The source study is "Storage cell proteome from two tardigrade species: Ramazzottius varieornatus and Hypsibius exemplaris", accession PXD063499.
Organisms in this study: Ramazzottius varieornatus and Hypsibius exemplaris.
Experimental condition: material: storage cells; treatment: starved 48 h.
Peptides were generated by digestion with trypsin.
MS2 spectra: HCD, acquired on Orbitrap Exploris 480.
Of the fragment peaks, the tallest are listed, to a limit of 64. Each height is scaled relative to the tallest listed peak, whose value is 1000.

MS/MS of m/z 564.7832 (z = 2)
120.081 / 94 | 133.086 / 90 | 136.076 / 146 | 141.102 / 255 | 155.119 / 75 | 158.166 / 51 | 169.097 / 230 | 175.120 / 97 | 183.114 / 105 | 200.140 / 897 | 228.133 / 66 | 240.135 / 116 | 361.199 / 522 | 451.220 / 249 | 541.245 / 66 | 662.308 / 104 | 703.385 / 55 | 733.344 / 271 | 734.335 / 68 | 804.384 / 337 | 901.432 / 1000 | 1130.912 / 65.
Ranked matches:
- NLPAAWDWR	99%
PTMs: none
Theoretical neutral mass: 1127.5512 Da
Cleavages seen: 6 of 8
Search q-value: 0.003
Species: Ramazzottius varieornatus
Measured neutral mass: 1127.552 Da
Peaks accounted for:
y1 175.120
y2 361.199
y4 662.308
y5 733.344
y6 804.384
y7 901.432
y7²⁺ 451.220
b2 228.133
a2 200.140
internal PA-CO 141.102
internal PA 169.097
internal PAA 240.135
internal PAAWD 541.245